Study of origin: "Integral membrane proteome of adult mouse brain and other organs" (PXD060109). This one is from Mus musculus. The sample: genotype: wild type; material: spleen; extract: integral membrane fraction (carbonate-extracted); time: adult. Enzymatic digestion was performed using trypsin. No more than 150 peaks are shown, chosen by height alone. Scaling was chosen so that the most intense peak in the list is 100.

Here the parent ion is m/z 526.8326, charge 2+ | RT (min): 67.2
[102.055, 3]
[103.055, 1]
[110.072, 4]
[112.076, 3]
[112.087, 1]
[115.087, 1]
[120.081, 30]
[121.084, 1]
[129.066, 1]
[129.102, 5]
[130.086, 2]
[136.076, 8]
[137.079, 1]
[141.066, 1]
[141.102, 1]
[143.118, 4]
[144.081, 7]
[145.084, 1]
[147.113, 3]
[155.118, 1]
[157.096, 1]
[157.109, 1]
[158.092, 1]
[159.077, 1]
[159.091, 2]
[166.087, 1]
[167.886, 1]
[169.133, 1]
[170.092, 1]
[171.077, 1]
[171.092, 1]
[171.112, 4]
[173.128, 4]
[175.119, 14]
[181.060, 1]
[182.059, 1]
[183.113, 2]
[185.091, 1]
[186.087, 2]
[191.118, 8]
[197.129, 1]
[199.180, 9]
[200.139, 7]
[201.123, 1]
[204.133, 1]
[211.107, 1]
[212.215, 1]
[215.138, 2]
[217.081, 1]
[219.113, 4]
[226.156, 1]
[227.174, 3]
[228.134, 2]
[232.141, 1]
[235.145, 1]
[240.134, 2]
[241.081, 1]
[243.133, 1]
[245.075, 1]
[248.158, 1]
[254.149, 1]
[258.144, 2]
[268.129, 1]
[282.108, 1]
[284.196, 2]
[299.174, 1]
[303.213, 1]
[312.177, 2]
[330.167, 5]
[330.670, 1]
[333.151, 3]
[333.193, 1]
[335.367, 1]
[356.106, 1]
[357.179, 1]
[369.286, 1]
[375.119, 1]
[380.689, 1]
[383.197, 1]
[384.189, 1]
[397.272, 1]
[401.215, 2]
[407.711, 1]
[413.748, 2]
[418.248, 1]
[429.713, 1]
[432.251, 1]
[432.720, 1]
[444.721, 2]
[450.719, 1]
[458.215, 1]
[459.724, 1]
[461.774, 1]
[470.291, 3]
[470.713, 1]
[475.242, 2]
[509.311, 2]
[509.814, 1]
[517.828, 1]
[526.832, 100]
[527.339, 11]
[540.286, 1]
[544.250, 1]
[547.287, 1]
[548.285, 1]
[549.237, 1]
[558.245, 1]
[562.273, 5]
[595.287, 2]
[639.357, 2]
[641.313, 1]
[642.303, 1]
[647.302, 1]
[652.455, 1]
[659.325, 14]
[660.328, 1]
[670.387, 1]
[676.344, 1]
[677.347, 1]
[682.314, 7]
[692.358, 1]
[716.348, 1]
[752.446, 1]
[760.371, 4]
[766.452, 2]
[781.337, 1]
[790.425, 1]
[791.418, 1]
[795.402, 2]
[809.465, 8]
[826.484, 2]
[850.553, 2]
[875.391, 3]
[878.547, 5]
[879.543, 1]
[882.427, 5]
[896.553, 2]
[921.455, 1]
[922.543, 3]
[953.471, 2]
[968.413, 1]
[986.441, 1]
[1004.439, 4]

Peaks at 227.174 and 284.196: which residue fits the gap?
A gap of 57.022 fits glycine (G), residue mass 57.021.

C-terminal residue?
Arginine (R).

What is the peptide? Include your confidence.
LLGLVRPER, very likely, 95%

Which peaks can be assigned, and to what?
102.055  Imm-E
112.087  Imm-R-NH3
157.109  y1-H2O
158.092  y1-NH3
175.119  y1
199.180  a2
227.174  b2
284.196  b3
384.189  y3-NH3
401.215  y3
413.748  y7 2+
461.774  y8-NH3 2+
470.291  y8 2+
517.828  precursor-H2O 2+
526.832  precursor 2+
540.286  y4-NH3
639.357  y5-NH3
652.455  b6
752.446  y6-NH3
809.465  y7-NH3
826.484  y7
850.553  a8
878.547  b8
879.543  b8 isotope
922.543  y8-NH3

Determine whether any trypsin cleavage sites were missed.
The peptide contains none.

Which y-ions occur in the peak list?
y1, y3, y7 and y8.

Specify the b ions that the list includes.
b2, b3, b6 and b8.

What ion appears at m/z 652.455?
It is b6 at m/z 652.455: the first 6 residues (LLGLVR), charge 1+.